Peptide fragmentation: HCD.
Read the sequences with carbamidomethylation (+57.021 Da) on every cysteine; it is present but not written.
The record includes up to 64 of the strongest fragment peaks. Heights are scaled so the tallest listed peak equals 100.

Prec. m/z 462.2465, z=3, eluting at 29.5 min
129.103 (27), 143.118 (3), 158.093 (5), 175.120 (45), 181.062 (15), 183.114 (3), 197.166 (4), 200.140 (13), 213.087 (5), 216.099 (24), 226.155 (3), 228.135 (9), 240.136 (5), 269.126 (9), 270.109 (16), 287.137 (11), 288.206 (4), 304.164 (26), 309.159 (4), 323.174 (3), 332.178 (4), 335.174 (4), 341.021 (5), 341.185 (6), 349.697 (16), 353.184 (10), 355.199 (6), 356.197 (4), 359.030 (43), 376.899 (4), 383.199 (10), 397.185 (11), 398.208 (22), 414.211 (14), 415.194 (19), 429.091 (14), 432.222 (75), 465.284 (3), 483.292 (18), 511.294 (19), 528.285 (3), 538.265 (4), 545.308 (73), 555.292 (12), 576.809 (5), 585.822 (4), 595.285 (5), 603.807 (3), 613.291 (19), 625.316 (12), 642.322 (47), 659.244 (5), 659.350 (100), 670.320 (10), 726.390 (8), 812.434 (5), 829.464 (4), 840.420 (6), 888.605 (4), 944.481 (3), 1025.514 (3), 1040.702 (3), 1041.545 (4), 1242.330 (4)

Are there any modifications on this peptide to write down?
Nope.

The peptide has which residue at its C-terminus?
R (arginine).

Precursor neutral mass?
1383.718 Da, calculated as (m/z − 1.00728) × 3.

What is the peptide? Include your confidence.
SQKPDGINLQER (confidence 99%)

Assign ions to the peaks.
158.09: y1-17 | 175.12: y1 | 200.14: int(IN-28) | 213.09: int(PD) | 216.10: b2 | 226.16: int(KP) | 228.14: int(IN) | 270.11: int(PDG) | 287.14: y2-17 | 304.16: y2 | 341.19: int(KPD) | 356.20: int(NLQ) | 398.21: int(KPDG) | 414.21: y3-18 | 415.19: y3-17 | 432.22: y3 | 528.29: y4-17 | 538.27: b5-18 | 545.31: y4 | 576.81: y10-17^2+ | 595.29: b6-18 | 613.29: b6 | 642.32: y5-17 | 659.35: y5 | 726.39: b7 | 812.43: y7-17 | 829.46: y7 | 840.42: b8 | 944.48: y8 | 1041.55: y9

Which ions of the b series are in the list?
b2, b6, b7 and b8.

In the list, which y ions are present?
y1, y2, y3, y4, y5, y7, y8 and y9.